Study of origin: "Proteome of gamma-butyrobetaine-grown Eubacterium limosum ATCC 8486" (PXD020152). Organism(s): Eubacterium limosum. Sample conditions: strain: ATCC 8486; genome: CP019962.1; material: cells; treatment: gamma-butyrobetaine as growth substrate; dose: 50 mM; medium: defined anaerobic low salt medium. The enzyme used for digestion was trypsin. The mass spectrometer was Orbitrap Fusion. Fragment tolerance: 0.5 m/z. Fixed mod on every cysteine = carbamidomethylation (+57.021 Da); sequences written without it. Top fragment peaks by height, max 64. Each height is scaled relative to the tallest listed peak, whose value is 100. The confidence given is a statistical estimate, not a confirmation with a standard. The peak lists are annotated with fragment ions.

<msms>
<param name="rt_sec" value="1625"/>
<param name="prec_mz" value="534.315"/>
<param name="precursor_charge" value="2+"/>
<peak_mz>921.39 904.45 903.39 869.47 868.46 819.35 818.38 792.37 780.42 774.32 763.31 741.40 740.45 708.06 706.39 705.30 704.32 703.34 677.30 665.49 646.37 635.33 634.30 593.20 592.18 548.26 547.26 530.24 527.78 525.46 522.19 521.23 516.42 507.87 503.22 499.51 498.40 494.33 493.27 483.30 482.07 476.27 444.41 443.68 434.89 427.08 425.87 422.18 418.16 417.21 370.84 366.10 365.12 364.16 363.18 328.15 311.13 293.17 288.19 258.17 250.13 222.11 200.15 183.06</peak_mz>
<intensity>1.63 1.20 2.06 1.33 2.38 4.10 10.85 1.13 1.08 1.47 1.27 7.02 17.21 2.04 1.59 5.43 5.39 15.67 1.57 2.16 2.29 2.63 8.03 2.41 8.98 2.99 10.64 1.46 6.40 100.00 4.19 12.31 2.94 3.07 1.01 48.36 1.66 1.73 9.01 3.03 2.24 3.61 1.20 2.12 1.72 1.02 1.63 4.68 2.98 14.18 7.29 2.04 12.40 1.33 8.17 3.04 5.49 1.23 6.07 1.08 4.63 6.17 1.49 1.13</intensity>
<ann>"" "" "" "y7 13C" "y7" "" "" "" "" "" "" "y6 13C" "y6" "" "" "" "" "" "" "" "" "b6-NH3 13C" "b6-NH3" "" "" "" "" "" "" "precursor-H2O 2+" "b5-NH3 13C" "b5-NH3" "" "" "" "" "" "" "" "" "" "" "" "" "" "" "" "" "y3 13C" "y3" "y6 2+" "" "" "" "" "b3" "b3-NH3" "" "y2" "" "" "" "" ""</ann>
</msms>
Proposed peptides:
1. QAQPIIEIR: very strong
Modifications: none; Matched intensity: 47%; Bond coverage: 4 of 8